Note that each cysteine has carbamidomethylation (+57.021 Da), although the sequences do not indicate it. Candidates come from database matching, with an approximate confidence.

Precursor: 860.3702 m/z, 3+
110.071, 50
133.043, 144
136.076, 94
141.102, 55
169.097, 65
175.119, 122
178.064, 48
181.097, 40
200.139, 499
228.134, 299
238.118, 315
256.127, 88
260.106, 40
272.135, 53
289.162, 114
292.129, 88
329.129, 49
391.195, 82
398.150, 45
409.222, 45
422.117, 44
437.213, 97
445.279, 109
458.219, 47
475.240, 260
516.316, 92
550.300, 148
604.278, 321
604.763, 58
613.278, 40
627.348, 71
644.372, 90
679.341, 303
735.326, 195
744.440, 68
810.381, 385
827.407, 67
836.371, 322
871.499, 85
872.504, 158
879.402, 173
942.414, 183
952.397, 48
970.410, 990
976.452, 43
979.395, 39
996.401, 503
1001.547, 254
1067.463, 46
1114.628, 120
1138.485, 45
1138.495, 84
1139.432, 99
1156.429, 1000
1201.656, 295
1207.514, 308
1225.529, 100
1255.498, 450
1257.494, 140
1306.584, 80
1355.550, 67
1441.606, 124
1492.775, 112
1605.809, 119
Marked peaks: 110.071: imm H, 133.043: imm C(cam), 141.102: int PA-CO, 169.097: int PA, 175.119: y1, 238.118: int PAS-H2O, 256.127: int PAS, 260.106: int VC, 272.135: y2-NH3, 289.162: y2, 329.129: int CPA, 409.222: a4, 422.117: int CCT, 437.213: b4, 458.219: y3-NH3, 475.240: y3, 550.300: b5, 604.278: y4, 679.341: b6, 735.326: y5, 810.381: b7, 836.371: y6, 942.414: a8, 952.397: b8-H2O, 970.410: b8, 996.401: y7, 1067.463: b9, 1138.495: b10, 1156.429: y8, 1207.514: b11-H2O, 1225.529: b11, 1255.498: y9, 1306.584: b12-H2O, 1441.606: y11
Best candidate: VAEHLEMCPASVVCCTMEWNR
Match confidence: 0.99
Modifications: only the fixed ones; Calculated mass: 2578.0895 Da; Matched intensity: 67%; Bond coverage: 17 of 20; Order not fixed by the main ion series: V1-H4

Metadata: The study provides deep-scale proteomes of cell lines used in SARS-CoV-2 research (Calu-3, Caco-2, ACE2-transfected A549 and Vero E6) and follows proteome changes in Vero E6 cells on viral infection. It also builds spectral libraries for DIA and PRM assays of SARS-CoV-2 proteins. Cell line proteomes, deep-scale with peptide fractionation; LC-MS/MS on an Orbitrap Fusion Lumos; reanalysed with MaxQuant. The digesting enzyme was trypsin. Run on Orbitrap Fusion Lumos.